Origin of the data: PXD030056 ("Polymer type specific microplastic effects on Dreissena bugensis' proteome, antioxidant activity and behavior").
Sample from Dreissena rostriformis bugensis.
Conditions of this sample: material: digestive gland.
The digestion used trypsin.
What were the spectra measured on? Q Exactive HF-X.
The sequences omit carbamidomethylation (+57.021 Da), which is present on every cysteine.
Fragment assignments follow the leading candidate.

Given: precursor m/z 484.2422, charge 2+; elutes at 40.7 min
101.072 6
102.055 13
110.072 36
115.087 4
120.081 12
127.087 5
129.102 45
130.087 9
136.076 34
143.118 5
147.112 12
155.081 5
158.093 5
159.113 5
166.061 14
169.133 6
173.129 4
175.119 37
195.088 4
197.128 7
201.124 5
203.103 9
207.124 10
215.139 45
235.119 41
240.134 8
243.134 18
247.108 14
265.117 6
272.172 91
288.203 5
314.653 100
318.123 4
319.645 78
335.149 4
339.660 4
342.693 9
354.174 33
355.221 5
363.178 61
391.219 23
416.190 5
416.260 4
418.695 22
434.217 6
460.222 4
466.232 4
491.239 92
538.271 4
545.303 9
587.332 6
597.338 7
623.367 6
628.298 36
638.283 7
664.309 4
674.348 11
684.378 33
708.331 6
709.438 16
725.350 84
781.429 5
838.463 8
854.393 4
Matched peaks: imm. E = 102.06 | imm. H = 110.07 | y1-NH3 = 158.09 | y1 = 175.12 | int HG = 195.09 | int PH-CO = 207.12 | a2 = 215.14 | int PH = 235.12 | b2 = 243.13 | y5++ = 314.65 | y2-NH3 = 318.12 | y2 = 335.15 | y6++ = 363.18 | y7-H2O++ = 418.70 | y3 = 434.22 | y4 = 491.24 | y5 = 628.30 | y6 = 725.35 | y7 = 854.39
Candidate: IEPHGVCR - near certain, 99%
Mods: only the fixed ones
Calculated mass: 966.4705 Da
Mass error: -0.7 ppm
Matched intensity: 51%
Bond coverage: 7 of 7
Protein match: Sorbitol dehydrogenase (DPMN_051094, A0A9D4HMZ2)
Residues: 57-64
Observed mass: 966.470 Da
Specificity: one end was not made by the enzyme
Order not fixed by the main ion series: none